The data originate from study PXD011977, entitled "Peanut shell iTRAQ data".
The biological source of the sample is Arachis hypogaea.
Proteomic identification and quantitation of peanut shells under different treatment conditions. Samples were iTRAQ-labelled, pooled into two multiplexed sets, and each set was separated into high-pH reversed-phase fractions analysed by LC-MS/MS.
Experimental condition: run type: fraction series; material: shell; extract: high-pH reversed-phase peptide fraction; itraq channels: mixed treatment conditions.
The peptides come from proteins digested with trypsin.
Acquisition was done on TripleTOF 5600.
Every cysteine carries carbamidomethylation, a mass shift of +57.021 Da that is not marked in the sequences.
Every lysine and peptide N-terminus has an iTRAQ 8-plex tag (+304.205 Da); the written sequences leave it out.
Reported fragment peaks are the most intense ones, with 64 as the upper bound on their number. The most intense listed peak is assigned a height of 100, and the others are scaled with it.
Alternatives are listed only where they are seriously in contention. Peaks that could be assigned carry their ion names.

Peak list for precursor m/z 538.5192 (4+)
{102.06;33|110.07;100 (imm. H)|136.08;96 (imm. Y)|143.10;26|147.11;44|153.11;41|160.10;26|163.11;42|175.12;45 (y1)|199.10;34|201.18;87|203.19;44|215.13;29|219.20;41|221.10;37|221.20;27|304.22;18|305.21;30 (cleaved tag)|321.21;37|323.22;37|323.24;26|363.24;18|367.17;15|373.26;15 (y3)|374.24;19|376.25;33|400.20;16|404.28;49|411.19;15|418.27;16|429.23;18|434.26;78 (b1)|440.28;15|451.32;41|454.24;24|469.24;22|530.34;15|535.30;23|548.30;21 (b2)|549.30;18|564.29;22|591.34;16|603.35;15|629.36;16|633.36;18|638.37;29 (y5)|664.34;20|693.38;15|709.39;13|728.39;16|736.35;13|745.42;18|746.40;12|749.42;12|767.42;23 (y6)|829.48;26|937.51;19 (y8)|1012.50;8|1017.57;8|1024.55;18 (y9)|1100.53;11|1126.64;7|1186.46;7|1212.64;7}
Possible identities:
#1 ENTEGEYSGLEHQVVR, 0.99
Modifications: only the fixed ones
Chemical formula: C84[13C]7H143N26[15N]O33
Calculated monoisotopic mass: 2150.0547 Da
Mass error: -3.2 ppm
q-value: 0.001
Stretches of unproven order: T3-Y7, G9-L10, H12-Q13